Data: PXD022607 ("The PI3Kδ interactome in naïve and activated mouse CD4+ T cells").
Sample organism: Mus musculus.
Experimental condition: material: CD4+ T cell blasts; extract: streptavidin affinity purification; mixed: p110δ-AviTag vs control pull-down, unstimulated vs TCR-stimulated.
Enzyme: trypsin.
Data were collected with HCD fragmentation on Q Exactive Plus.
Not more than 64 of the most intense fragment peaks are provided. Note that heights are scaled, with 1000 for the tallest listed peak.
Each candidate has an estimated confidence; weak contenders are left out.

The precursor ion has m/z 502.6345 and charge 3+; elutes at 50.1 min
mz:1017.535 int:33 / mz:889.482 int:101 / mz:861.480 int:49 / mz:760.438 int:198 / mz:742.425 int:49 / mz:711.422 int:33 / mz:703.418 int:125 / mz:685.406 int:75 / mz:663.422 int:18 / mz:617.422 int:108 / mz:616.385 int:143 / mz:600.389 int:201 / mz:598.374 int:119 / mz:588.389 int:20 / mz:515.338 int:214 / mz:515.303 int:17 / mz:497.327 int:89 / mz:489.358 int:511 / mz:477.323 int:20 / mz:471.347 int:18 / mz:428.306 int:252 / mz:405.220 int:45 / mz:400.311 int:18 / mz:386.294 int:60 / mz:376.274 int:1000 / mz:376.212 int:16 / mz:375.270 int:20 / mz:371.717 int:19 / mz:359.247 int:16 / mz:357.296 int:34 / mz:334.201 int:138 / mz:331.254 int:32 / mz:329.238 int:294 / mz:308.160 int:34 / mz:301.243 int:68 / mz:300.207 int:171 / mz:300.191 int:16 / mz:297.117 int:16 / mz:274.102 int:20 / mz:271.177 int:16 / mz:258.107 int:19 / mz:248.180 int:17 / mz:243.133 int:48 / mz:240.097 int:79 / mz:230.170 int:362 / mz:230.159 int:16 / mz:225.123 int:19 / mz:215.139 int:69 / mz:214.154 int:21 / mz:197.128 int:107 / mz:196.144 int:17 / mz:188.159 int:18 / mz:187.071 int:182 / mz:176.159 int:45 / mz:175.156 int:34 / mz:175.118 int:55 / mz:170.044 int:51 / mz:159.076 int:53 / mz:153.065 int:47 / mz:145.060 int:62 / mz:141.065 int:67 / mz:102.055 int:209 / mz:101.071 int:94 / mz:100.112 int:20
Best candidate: [TMT6plex]-VVSTSGEQLK[TMT6plex] (prob. 99%)
Modifications: a TMT 6/10/11-plex tag on the N-terminus and a TMT 6/10/11-plex tag on K10
Elemental formula: C60[13C]8H118N14[15N]2O21
Calculated monoisotopic mass: 1504.8867 Da
Precursor error: -3.3 ppm
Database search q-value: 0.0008
Species: Mus musculus
Measured neutral mass: 1504.882 Da
Stretches of unproven order: none
Assigned peaks: 376.274 -> y1, 489.358 -> y2, 230.170 -> whole tag, 329.238 -> b1, 428.306 -> b2, 515.338 -> b3, 102.055 -> imm. E, 600.389 -> y3-17, 760.438 -> b6, 187.071 -> int GE, 616.385 -> b4, 703.418 -> b5, 598.374 -> b4-18, 617.422 -> y3, 889.482 -> b7, 101.071 -> imm. Q, 497.327 -> b3-18, 240.097 -> int EQ-18, 685.406 -> b5-18, 301.243 -> a1, 145.060 -> int SG, 159.076 -> int GE-28, 742.425 -> b6-18, 861.480 -> a7, 1017.535 -> b8, 588.389 -> a4, 274.102 -> int SGE, 258.107 -> int EQ, 471.347 -> y2-18, 400.311 -> a2, 359.247 -> y1-17